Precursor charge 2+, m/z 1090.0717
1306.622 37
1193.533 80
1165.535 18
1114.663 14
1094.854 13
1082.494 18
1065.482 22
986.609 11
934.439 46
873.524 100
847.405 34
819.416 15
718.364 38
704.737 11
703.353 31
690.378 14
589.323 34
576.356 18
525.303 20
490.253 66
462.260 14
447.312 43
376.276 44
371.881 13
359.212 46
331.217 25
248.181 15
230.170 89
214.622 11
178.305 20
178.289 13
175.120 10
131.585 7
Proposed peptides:
  (+229.16)-EMVEESMQLPSIEAK(+229.16), 99%
Formula: C88[13C]8H161N19[15N]2O31S2
Calculated mass: 2178.1318 Da
Error: -1.3 ppm
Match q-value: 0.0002
Measured neutral mass: 2178.129 Da
Matched peaks: intact tag (230.17); a1 (331.22); b1 (359.21); y1 (376.28); y2 (447.31); a2 (462.26); b2 (490.25); y3 (576.36); b3 (589.32); b4 (718.36); a5 (819.42); b5 (847.41); y6 (873.52); b6 (934.44); y7 (986.61); b7 (1065.48); y8 (1114.66); a8 (1165.54); b8 (1193.53); b9 (1306.62)

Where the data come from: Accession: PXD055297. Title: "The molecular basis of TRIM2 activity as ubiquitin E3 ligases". Species listed for the study: Homo sapiens and Mus musculus. enzyme=trypsin. Fragmented using HCD.